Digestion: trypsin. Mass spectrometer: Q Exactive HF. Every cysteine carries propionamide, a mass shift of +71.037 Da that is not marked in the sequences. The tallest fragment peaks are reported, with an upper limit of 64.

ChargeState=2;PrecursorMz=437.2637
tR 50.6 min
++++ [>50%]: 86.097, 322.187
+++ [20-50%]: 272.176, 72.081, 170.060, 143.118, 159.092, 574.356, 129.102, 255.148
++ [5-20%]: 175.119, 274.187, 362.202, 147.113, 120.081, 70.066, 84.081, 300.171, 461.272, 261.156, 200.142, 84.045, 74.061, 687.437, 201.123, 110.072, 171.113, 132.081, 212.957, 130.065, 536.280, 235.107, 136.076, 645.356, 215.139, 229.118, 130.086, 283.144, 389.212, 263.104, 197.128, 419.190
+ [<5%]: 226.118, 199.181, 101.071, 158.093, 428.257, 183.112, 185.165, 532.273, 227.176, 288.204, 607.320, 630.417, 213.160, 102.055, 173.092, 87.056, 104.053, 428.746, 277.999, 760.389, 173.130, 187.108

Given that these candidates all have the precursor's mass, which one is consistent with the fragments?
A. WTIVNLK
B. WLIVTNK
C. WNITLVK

Choice B, WLIVTNK. Per candidate, the matched b and y ions number 2 for A, 7 for B and 2 for C.

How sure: 99%
Assigned peaks: immonium V 72.081 | immonium T 74.061 | immonium K-NH3 84.081 | immonium L/I 86.097 | immonium N 87.056 | y1-H2O 129.102 | y1-NH3 130.086 | y1 147.113 | immonium W 159.092 | VT-CO internal 173.130 | VT-H2O internal 183.112 | IV-CO internal 185.165 | LI-CO internal 199.181 | VT internal 201.123 | IV internal 213.160 | LI internal 227.176 | y2 261.156 | a2 272.176 | b2 300.171 | y3 362.202 | precursor-H2O²⁺ 428.257 | precursor-NH3²⁺ 428.746 | y4 461.272 | y5 574.356 | y6 687.437